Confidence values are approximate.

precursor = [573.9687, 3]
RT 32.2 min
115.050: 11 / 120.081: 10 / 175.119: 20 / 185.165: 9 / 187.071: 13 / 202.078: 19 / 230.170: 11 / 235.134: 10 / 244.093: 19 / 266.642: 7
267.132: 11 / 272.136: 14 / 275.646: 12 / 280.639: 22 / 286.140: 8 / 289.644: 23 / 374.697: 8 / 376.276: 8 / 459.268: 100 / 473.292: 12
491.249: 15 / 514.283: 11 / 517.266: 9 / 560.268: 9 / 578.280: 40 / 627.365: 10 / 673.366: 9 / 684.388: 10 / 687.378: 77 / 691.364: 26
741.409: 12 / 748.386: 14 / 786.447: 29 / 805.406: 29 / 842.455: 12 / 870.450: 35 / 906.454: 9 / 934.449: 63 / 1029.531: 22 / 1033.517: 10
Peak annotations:
- 175.119: y1 +R
- 459.268: y4 +GLN
- 687.378: y6 +LD
- 786.447: y7 +V
- 1029.531: y10 +GGE
- 491.249: b2 +(+229.16)-M(+15.99)N
- 578.280: b3 +S
- 691.364: b4 +L
- 748.386: b5 +G
- 805.406: b6 +G
- 934.449: b7 +E
- 1033.517: b8 +V
- 272.136: y2-NH3
- 514.283: b3-CH4SO
- 560.268: b3-H2O
- 627.365: b4-CH4SO
- 684.388: b5-CH4SO
- 741.409: b6-CH4SO
- 870.450: b7-CH4SO
- 906.454: a7
- 115.050: internal-GG
- 187.071: internal-GE
- 244.093: internal-GGE
- 286.140: internal-GEV
- 230.170: cleaved tag
Rank 1: (+229.16)-M(+15.99)NSLGGEVLDGLNR [near certain]
Modifications: a TMT 6/10/11-plex tag on the N-terminus and oxidation on M1
Formula: C68[13C]4H123N20[15N]O25S
Error: +1.1 ppm
Intensity explained: 77%
Measured neutral mass: 1718.884 Da

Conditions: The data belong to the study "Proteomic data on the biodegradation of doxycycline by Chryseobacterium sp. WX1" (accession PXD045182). The origin of the sample is Chryseobacterium sp. P567. The sample: strain: WX1; material: cells; time: 24 h; medium: doxycycline degradation medium. The protein sample was treated with trypsin for digestion. Precursors were fragmented using HCD; instrument: Orbitrap Exploris 480.